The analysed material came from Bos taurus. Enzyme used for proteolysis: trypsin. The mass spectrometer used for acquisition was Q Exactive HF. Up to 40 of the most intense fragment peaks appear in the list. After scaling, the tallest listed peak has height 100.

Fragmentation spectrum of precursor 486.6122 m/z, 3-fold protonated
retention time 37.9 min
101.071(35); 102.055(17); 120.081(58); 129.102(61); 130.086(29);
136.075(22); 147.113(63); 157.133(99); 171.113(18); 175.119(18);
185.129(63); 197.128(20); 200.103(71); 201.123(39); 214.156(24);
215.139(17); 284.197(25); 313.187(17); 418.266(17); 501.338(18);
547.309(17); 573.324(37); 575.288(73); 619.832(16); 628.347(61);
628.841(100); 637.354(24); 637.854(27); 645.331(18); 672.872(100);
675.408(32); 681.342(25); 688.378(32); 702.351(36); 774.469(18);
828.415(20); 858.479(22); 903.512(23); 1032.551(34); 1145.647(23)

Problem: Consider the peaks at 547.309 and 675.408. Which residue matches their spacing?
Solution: The step is 128.099; lysine (K) has residue mass 128.095 and matches it.

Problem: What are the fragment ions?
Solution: 672.872 y12++; 628.841 y11-NH3++; 157.133 a2; 200.103 internal-AQ; 147.113 y1; 185.129 b2; 628.347 y11-H2O++; 129.102 y1-H2O; 201.123 y4-NH3++; 573.324 y10++; 101.071 Q immonium; 1032.551 y9; 675.408 y6; 130.086 y1-NH3; 637.854 y11++ 13C; 637.354 y11++; 903.512 y8; 1145.647 y10; 774.469 y7; 418.266 y4; 102.055 E immonium; 547.309 y5; 313.187 b3

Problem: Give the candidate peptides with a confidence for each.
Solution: IAQLEEVKQ(+0.98)ASIK, probability 99%